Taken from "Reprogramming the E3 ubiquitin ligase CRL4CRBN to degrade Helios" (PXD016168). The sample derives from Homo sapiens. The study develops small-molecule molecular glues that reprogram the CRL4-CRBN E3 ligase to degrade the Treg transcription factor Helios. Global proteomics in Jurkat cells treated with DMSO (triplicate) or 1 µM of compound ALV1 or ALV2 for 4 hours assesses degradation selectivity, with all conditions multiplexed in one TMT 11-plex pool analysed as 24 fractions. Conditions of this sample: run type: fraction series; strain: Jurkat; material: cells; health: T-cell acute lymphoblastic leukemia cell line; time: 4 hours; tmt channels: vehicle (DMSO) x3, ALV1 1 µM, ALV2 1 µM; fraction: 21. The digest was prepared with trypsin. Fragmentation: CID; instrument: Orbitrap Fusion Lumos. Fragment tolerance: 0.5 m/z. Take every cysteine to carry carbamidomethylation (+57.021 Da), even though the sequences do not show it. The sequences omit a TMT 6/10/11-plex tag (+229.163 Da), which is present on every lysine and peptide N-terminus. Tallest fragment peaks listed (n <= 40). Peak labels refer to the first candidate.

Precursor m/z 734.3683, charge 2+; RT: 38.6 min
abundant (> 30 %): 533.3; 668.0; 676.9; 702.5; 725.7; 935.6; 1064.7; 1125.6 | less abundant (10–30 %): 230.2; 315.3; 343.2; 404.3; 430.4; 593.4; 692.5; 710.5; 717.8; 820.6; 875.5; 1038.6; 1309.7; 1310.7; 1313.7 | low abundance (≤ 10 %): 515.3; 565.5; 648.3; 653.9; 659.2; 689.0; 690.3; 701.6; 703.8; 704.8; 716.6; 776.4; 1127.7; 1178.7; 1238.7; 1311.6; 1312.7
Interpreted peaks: 935.6 -> b6, 533.3 -> y4, 1125.6 -> y9, 668.0 -> b9++, 1064.7 -> b7, 725.7 -> precursor-H2O++, 404.3 -> y3, 692.5 -> b4, 593.4 -> b3, 820.6 -> b5, 343.2 -> b1, 875.5 -> y7, 1038.6 -> y8, 430.4 -> b2, 315.3 -> a1, 515.3 -> y4-H2O, 776.4 -> y6, 648.3 -> y5, 565.5 -> a3, 1178.7 -> b8
Best hit: ISYVQDENRD 99%
Calculated monoisotopic mass: 1466.7204 Da
Precursor mass error: +1.1 ppm
Backbone bonds with an ion: 9 of 9
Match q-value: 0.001
Protein: Inner centromere protein (INCENP, Q9NQS7)
Protein's organism: Homo sapiens
Precursor neutral mass: 1466.722 Da
Peptide ends: one end was not made by the enzyme
Residues whose order the peaks leave open: none